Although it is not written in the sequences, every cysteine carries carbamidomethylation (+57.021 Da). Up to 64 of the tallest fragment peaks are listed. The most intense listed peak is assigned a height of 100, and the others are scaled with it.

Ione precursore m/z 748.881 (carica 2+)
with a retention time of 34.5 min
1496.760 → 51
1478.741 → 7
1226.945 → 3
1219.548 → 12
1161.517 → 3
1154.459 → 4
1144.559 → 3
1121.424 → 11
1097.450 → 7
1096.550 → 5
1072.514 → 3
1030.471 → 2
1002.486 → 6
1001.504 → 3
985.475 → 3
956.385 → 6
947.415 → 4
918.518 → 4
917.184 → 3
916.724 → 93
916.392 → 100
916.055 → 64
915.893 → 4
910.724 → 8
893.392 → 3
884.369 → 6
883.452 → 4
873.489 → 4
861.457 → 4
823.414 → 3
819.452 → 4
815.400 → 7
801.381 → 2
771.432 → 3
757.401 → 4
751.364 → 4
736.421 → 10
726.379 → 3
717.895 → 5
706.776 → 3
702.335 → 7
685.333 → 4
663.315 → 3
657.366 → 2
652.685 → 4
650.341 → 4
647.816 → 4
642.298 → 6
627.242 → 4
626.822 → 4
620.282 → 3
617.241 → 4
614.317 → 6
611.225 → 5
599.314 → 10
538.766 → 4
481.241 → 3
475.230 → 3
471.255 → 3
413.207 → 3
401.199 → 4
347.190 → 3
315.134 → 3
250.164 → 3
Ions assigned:
b(4): 401.20
b(10)-H2O(2+): 538.77
y(10)(2+): 599.31
b(6): 614.32
y(6): 736.42
y(7)-CH4SO: 819.45
y(7): 883.45
y(8)-CH4SO: 918.52
y(9): 1096.55
parent: 1496.76
Assignment: DALTNVM[+15.9949]PHVEVR
How sure: 90%
Elemental formula: C63H105N19O21S
Monoisotopic mass: 1495.7453 Da
Matched intensity: 18%
Backbone bonds with an ion: 4 of 12
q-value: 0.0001
Measured neutral mass: 1495.747 Da
Order not shown by the fragments: D1-L3, N5-V6, P8-R13

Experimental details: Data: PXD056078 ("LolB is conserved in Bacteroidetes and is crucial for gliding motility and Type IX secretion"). Species: Flavobacterium johnsoniae. Protein digestion was performed with trypsin. Data acquired on timsTOF Pro.